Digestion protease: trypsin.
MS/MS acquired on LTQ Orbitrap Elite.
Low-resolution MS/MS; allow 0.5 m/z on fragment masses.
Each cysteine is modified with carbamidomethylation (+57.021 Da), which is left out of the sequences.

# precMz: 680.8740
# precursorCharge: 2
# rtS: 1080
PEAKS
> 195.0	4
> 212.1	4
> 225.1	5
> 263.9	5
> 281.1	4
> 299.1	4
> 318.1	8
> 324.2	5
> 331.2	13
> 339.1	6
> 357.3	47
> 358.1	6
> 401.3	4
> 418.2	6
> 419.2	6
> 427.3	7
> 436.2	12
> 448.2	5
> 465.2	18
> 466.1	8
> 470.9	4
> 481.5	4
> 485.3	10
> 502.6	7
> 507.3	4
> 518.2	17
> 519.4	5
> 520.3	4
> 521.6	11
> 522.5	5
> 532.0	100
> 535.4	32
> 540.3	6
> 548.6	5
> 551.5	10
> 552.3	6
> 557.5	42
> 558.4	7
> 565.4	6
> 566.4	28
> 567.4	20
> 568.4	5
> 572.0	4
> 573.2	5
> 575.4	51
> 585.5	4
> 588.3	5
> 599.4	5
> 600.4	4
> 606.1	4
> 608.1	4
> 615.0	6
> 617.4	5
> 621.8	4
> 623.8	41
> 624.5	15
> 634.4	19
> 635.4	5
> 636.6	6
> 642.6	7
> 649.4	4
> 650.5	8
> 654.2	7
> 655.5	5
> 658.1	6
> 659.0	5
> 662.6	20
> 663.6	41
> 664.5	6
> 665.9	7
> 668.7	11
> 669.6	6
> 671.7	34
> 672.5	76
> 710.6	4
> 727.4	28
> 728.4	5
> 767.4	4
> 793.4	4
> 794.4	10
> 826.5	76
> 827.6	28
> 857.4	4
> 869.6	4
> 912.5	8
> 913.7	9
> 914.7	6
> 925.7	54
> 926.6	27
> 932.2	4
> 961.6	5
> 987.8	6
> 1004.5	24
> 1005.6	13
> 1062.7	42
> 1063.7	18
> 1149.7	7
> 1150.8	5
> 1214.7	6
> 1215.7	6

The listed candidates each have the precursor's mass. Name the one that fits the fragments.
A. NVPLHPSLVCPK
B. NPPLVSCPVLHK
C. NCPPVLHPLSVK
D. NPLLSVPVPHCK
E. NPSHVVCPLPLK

E, NPSHVVCPLPLK. Count the b and y ions that match: 4 for A, 7 for B, 6 for C, 8 for D and 22 for E.

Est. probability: 99%
Annotation: 195.0 [b2-NH3], 212.1 [b2], 281.1 [b3-H2O], 299.1 [b3], 357.3 [y3], 358.1 [y3 iso1], 418.2 [b4-H2O], 419.2 [b4-NH3], 436.2 [b4], 507.3 [a5], 518.2 [b5-NH3], 519.4 [b5-NH3 iso1], 532.0 [y9++], 535.4 [b5], 551.5 [b10++], 566.4 [y10-H2O++], 567.4 [y5], 568.4 [y5 iso1], 575.4 [y10++], 617.4 [b6-NH3], 623.8 [y11++], 634.4 [b6], 635.4 [b6 iso1], 671.7 [precursor-H2O++], 727.4 [y6], 728.4 [y6 iso1], 794.4 [b7], 826.5 [y7], 827.6 [y7 iso1], 925.7 [y8], 926.6 [y8 iso1], 1004.5 [b9], 1005.6 [b9 iso1], 1062.7 [y9], 1063.7 [y9 iso1], 1149.7 [y10], 1150.8 [y10 iso1], 1214.7 [b11], 1215.7 [b11 iso1]